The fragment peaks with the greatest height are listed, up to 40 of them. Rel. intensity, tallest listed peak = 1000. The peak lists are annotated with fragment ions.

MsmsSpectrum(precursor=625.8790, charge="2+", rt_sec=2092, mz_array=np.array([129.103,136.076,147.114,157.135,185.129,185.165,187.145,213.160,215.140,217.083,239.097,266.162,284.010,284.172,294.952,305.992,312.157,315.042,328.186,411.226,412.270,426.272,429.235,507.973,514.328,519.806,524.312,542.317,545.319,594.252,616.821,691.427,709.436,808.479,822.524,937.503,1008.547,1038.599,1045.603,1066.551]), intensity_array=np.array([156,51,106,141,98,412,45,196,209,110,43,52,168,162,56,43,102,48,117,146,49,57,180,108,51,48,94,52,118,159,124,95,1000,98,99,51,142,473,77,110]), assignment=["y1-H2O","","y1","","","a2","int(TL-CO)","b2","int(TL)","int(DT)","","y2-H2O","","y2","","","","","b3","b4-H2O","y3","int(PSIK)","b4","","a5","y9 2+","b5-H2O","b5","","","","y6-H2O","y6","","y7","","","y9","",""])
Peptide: LVDTLPSIKHK
Match probability: 99%
Modifications: none; Molecular formula: C57H99N15O16; Calculated monoisotopic mass: 1249.7394 Da; Precursor mass error: +3.2 ppm

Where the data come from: Organism(s): Homo sapiens. Proteins were proteolysed with trypsin. The data were collected using HCD fragmentation.